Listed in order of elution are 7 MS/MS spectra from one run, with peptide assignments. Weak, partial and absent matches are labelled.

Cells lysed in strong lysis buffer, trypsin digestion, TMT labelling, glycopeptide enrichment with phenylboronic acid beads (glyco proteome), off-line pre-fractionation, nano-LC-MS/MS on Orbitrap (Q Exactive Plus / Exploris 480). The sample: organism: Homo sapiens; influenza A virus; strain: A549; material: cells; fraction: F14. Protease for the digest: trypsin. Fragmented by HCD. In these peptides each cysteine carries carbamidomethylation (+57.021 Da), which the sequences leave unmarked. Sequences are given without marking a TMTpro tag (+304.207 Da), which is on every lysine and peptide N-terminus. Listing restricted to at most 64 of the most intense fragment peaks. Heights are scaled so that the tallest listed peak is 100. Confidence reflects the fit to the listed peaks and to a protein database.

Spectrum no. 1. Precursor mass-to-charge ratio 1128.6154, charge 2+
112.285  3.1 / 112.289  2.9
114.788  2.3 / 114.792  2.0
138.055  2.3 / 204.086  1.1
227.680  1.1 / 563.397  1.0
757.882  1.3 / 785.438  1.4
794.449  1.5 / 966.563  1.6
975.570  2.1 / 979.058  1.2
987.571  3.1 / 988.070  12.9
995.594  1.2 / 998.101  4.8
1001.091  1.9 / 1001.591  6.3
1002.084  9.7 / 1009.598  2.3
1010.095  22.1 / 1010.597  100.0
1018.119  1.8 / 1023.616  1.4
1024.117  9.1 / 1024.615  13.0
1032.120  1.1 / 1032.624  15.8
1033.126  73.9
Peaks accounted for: none
Match: unknown

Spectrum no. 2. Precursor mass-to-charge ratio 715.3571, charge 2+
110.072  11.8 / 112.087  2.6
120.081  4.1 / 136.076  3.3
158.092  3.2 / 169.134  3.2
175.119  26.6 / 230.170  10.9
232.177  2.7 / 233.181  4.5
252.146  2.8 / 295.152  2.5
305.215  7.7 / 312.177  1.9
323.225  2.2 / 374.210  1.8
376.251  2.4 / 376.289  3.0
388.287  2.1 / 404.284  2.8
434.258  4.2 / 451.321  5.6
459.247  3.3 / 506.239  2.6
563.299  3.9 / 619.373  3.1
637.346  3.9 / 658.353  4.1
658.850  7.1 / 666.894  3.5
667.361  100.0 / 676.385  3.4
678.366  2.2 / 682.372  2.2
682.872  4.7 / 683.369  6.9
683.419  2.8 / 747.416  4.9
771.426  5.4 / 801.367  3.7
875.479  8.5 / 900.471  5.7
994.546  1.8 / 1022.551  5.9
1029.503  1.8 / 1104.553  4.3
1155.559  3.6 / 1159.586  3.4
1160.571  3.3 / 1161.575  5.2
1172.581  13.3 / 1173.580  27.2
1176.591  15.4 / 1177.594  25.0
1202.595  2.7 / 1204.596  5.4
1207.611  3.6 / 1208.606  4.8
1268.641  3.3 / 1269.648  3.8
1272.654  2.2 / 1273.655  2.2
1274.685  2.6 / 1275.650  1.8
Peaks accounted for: none
Match: no peptide assigned

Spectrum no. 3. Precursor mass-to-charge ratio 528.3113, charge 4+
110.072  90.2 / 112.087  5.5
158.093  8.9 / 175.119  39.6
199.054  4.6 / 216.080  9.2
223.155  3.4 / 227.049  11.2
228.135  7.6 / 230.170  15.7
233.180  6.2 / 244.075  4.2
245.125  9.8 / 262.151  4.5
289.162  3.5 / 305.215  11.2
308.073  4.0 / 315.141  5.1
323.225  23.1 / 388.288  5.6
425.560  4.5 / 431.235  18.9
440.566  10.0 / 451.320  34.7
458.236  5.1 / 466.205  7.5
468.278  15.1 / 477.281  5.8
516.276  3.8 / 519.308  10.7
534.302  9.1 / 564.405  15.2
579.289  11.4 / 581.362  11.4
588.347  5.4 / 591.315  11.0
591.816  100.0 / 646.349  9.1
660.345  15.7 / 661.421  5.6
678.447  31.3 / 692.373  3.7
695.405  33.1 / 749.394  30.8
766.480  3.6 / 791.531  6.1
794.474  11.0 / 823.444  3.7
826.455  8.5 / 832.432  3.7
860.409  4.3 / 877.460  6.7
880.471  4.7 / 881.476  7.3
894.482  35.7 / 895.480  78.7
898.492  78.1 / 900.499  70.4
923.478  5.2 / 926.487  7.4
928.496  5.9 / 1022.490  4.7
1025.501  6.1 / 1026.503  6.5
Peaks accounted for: none
Match: unknown

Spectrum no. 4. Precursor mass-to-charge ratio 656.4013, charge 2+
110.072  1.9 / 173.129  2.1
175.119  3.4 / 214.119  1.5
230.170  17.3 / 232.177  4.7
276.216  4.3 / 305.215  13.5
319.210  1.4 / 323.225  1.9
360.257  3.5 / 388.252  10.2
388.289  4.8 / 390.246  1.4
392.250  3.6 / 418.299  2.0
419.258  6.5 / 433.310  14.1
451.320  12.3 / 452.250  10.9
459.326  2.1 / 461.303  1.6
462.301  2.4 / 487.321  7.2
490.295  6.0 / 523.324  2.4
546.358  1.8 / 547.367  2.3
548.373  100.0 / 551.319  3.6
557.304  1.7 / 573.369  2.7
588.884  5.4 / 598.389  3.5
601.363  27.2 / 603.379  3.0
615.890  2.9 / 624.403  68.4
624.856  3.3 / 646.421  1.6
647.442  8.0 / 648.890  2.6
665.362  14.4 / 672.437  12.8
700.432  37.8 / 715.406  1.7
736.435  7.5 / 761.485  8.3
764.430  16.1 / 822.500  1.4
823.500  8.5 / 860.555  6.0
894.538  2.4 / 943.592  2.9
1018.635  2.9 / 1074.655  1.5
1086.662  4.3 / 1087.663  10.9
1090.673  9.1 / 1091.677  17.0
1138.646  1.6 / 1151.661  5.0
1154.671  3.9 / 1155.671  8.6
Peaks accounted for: y1 +K = 451.320, y2 +P = 548.373, y3 +V = 647.442, y6 +AAA = 860.555, b1 +M(ox) = 452.250, b4 +AAA = 665.362, b5 +V = 764.430, y1-18 = 433.310, b4-64 = 601.363, b5-64 = 700.432, a5 = 736.435, p-64^2 = 624.403, int. AAA = 214.119, whole tag = 305.215
Match: M(ox)AAAVPK 0.45; or something else 0.55

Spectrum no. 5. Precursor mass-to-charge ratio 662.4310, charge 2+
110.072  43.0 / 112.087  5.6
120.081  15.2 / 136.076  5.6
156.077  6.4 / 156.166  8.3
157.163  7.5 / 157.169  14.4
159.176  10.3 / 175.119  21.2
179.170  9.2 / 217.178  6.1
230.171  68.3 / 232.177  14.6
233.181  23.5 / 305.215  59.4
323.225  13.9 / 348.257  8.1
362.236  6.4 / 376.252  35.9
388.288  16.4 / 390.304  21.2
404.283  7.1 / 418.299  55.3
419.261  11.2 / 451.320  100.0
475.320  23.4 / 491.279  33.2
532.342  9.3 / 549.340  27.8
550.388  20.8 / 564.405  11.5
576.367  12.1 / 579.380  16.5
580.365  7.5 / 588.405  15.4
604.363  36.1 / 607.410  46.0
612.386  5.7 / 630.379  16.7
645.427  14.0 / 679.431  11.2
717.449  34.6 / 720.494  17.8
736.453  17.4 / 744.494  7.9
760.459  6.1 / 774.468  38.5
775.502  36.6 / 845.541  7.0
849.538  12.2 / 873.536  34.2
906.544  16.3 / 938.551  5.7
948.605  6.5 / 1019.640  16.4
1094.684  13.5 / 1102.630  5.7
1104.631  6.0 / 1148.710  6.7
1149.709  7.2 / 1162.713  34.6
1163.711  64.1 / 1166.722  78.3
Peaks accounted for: y1 +K = 451.320, y2 +V = 550.388, y3 +G = 607.410, y4 +L = 720.494, y5 +E = 849.538, y6 +V = 948.605, b1 +A = 376.252, b2 +V = 475.320, b3 +E = 604.363, b4 +L = 717.449, b5 +G = 774.468, b6 +V = 873.536, a1 = 348.257, a3 = 576.367, a6 = 845.541, whole tag = 305.215
Match: AVELGVK 0.35; or AVEIGVK 0.35; or AVLGEVK 0.25

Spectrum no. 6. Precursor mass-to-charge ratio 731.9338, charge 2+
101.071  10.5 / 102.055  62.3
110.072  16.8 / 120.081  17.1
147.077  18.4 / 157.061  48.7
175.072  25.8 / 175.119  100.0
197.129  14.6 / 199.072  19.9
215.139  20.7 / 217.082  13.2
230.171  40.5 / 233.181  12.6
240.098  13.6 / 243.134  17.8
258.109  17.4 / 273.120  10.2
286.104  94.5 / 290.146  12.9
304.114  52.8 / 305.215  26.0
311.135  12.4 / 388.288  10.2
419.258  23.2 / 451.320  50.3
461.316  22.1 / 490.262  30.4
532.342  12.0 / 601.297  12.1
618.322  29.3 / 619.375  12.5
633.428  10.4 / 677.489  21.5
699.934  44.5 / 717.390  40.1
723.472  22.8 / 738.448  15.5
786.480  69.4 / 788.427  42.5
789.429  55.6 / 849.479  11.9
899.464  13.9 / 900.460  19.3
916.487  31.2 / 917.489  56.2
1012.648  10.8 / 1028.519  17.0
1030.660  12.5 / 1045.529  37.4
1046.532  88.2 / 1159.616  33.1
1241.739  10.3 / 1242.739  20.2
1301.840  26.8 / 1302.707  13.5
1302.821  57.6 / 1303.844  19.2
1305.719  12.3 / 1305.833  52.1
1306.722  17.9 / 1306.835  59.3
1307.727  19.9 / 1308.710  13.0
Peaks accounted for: none
Match: not identified

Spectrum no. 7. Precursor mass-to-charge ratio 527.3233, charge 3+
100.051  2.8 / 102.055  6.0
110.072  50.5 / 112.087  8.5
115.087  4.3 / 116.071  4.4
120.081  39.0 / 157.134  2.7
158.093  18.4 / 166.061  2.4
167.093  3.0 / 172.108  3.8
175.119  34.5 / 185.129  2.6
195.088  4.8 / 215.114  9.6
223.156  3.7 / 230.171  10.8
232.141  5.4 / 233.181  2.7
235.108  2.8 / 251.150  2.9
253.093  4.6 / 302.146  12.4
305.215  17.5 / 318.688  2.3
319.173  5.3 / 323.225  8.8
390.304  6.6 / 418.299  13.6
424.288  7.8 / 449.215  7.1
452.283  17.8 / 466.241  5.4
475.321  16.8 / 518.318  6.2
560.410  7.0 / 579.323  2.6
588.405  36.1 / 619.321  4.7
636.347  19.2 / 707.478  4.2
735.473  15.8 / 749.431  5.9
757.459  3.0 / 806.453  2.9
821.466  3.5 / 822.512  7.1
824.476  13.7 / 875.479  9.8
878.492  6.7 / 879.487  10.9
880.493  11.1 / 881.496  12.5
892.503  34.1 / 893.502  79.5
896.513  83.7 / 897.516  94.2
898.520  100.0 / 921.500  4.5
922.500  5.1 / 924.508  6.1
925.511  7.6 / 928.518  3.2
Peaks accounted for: none
Match: not identified